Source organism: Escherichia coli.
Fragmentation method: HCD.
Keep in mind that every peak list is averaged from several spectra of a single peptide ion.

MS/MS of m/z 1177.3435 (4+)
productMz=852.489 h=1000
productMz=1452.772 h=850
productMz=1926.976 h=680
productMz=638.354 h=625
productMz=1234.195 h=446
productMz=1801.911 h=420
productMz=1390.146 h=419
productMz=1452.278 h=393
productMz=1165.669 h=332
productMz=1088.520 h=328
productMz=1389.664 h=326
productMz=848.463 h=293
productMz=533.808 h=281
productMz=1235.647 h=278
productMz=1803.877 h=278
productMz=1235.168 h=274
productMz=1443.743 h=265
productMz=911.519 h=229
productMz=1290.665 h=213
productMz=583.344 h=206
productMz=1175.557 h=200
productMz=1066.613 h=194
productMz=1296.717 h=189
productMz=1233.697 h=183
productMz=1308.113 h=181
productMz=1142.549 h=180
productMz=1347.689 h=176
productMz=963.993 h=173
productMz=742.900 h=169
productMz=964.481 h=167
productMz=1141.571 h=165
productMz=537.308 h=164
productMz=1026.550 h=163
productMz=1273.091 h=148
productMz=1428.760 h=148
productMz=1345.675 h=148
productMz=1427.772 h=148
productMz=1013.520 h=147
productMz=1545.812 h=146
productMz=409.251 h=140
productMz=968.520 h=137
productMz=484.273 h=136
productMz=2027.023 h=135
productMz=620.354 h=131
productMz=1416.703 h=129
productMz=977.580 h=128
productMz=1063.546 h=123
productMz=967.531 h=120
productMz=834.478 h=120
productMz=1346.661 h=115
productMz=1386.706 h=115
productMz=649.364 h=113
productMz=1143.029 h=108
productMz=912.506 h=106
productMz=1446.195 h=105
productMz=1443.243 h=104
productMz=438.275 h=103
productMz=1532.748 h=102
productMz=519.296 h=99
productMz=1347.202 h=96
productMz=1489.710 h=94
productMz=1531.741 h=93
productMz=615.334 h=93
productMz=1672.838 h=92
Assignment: VTGQRPITNVVMMGMGEPLLN(deam)LN(deam)NVVPAMEIMLDDFGFGLSKR
Conf.: 0.30
Runners-up: VTGQRPITNVVMMGMGEPLLN(deam)LNN(deam)VVPAMEIMLDDFGFGLSKR (confidence 0.30); VTGQRPITNVVMMGMGEPLLNLN(deam)N(deam)VVPAMEIMLDDFGFGLSKR (confidence 0.30)
Source protein: Dual-specificity RNA methyltransferase RlmN (rlmN, P36979)
Position in protein: 164-206
Species: Escherichia coli
Peaks accounted for for the first candidate: 484.273 [b9^2]; 533.808 [b10^2]; 583.344 [b11^2]; 742.900 [b14^2]; 911.519 [y8]; 963.993 [y17^2]; 964.481 [y17^2 isotope]; 967.531 [b9]; 968.520 [b9 isotope]; 1013.520 [y18^2]; 1026.550 [y9]; 1066.613 [b10]; 1141.571 [y10]; 1165.669 [b11]; 1296.717 [b12]; 1427.772 [b13]; 1428.760 [b13 isotope]; 1672.838 [b16]; 1801.911 [b17]; 1926.976 [y17]